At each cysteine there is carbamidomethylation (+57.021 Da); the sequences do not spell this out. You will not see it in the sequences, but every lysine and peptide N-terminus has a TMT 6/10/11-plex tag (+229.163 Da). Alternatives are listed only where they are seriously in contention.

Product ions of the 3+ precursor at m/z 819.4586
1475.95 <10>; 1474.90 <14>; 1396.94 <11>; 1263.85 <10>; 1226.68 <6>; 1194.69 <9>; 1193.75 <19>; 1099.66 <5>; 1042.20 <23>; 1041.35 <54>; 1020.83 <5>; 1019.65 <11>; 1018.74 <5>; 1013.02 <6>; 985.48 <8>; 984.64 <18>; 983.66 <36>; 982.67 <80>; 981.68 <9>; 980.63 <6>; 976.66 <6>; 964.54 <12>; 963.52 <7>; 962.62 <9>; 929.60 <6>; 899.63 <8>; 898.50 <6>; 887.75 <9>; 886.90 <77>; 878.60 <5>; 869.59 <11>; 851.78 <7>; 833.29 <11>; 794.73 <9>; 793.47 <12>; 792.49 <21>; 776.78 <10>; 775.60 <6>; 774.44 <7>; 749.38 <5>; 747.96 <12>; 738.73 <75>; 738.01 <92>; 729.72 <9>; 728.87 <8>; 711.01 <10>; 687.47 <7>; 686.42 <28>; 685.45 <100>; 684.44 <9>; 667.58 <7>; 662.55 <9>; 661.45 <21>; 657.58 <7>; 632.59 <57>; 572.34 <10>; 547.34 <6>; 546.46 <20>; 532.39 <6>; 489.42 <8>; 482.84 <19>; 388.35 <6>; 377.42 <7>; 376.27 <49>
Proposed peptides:
* SAPSLPSLPNPFGGLMDGIK [99%]
Mass error: -0.4 ppm
Explained intensity: 75%
Cleavages seen: 14 of 19
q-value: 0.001
Measured neutral mass: 2455.354 Da
Order not fixed by the main ion series: S1-A2, P3-S4, P6-S7, P9-N10, P11-F12
Fragment ions:
376.27 → y1
489.42 → y2
546.46 → y3
661.45 → y4
792.49 → y5
962.62 → y7
1019.65 → y8
1263.85 → y10
632.59 → y10^2
1474.90 → y12
738.01 → y12^2
794.73 → y13^2
886.90 → y15^2
388.35 → b2
572.34 → b4
685.45 → b5
869.59 → b7
982.67 → b8
1193.75 → b10
747.96 → b13^2
776.78 → b14^2
833.29 → b15^2
898.50 → b16^2
1041.35 → b19^2
774.44 → y5-18
667.58 → b5-18
964.54 → b8-18
377.42 → y1 isotope
547.34 → y3 isotope
662.55 → y4 isotope
686.42 → b5 isotope
793.47 → y5 isotope
963.52 → y7 isotope
983.66 → b8 isotope
1020.83 → y8 isotope
1194.69 → b10 isotope
1475.95 → y12 isotope

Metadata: Sample source (organism): Pelagomonas calceolata. Cell pellets lysed, proteins reduced, alkylated, trypsin digested, C18 desalted, TMT10plex labelled with pooled reference channels, five sets fractionated by high-pH C18 and analysed on an LTQ Orbitrap Velos. Digestion protease: trypsin. For these measurements the instrument was LTQ Orbitrap Velos and fragmentation was done by CID. Low-resolution MS/MS; allow 0.5 m/z on fragment masses.